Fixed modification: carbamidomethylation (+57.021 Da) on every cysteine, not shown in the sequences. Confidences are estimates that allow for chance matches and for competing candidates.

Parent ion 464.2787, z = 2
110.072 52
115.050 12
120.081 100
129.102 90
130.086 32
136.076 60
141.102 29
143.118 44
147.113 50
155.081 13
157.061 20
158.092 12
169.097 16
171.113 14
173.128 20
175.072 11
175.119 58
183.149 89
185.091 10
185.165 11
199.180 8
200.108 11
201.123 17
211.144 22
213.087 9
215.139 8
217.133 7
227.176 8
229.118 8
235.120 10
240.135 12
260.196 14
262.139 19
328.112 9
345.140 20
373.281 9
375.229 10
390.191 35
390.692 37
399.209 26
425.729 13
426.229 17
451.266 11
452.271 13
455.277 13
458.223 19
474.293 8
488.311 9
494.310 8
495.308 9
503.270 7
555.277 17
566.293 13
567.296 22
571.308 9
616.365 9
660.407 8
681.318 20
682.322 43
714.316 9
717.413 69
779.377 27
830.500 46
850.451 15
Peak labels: 147.113: y1 +K | 260.196: y2 +L | 373.281: y3 +L | 488.311: y4 +D | 616.365: y5 +Q | 717.413: y6 +T | 830.500: y7 +L | 211.144: b2 +PL | 555.277: b5 +TQD | 129.102: y1-H2O | 130.086: y1-NH3 | 183.149: a2 | 455.277: parent-H2O++ | 345.140: int TQD | 458.223: int LTQD
Top candidate: PLTQDLLK (prob. 99%)
Mods: none
Chemical formula: C42H74N10O13
Precursor mass error: -0.9 ppm
Matched intensity: 34%
From protein: Villin-1 (Vil1, Q62468)
Taxon: Mus musculus
Order not shown by the fragments: none

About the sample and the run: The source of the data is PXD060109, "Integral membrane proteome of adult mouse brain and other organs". Species sampled: Mus musculus. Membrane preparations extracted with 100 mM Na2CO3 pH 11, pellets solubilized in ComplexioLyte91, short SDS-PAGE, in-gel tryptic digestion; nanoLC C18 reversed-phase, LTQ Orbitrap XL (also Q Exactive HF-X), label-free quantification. The sample: genotype: wild type; material: kidney; extract: integral membrane fraction (carbonate-extracted); time: adult. Cleaved with trypsin.